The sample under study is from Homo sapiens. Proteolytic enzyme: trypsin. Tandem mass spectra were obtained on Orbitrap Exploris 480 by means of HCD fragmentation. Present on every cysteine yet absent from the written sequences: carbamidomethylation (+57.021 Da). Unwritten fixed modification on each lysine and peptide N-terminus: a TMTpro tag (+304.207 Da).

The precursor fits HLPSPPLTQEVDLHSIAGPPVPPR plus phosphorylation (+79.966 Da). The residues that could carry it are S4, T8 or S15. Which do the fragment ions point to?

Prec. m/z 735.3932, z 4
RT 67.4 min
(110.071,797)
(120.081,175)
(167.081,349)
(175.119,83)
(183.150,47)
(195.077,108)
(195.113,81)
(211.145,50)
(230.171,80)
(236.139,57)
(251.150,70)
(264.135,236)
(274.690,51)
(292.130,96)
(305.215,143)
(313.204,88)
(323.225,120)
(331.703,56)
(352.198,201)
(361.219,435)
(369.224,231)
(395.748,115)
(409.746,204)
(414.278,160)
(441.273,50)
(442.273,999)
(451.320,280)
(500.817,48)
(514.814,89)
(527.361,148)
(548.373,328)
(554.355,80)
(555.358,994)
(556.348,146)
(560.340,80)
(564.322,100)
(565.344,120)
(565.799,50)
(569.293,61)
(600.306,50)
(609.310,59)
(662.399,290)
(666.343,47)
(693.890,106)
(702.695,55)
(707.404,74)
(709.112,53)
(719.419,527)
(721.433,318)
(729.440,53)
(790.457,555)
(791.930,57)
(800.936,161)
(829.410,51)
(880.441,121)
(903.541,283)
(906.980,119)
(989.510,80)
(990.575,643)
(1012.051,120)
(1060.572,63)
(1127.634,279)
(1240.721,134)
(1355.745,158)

Site assignment: S4 (HLPS[Phospho]PPLTQEVDLHSIAGPPVPPR). Supporting ion data: y17(2+) at 906.980, y19(2+) at 1012.051 and y20(2+) at 1060.572. Fit: S4, not T8. Ion(s) y10 at 990.575, y11 at 1127.634 and y13 at 1355.745: match for S4, no match for S15.

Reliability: confident, 99%
Labelled peaks:
110.071	immonium H
175.119	y1
183.150	int(LP-28)
195.113	int(PP)
211.145	int(LP)
251.150	int(LH)
305.215	whole tag
331.703	y6(2+)
352.198	y3-17
361.219	b4-98(2+)
369.224	y3
409.746	b5-98(2+)
414.278	a1
442.273	b1
514.814	b7-98(2+)
527.361	a2
555.358	b2
564.322	y11(2+)
565.344	y5
569.293	int(PLTQE)
662.399	y6
666.343	int(PPLTQE)
693.890	b10-98(2+)
719.419	y7
721.433	b4-98
790.457	y8
800.936	b12-98(2+)
903.541	y9
906.980	y17(2+)
990.575	y10
1012.051	y19(2+)
1060.572	y20(2+)
1127.634	y11
1240.721	y12
1355.745	y13